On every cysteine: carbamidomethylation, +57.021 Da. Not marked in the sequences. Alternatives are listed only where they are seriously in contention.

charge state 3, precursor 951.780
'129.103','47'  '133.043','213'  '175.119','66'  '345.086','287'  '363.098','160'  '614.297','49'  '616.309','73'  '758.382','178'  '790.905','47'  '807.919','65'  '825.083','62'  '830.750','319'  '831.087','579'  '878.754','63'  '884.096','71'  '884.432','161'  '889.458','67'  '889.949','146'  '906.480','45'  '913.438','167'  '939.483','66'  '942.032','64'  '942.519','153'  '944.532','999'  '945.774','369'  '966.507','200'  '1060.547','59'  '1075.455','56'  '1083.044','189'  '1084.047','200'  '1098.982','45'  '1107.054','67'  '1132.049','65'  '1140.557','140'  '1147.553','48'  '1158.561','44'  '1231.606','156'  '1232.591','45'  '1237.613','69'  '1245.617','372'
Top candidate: DSCPLDCKVYVGNLGNNGNKTELER picked at isotope +1, very likely, 90%
Intensity explained: 58%; Cleavages seen: 10 of 24; Neutral mass: 2852.318 Da (M+1 peak)
Fragment matches: 175.119 = y1 | 1060.547 = y9 | 1231.606 = y11 | 616.309 = y11++ | 758.382 = y14++ | 807.919 = y15++ | 1083.044 = y19++ | 1140.557 = y20++ | 1245.617 = y22++ | 830.750 = y22+++ | 884.096 = y23+++ | 363.098 = b3 | 1075.455 = b9 | 1132.049 = y20-NH3++ | 345.086 = b3-H2O | 945.774 = precursor-NH3+++ | 614.297 = internal PLDCK | 133.043 = C(cam) immonium | 831.087 = y22+++ isotope | 884.432 = y23+++ isotope

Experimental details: Species: Homo sapiens. Conditions of this sample: strain: K562; material: nuclear fraction; extract: total protein; method: nanoLC-MS/MS Q Exactive Plus, data-dependent. Digestion protease: trypsin. Fragmentation method: HCD.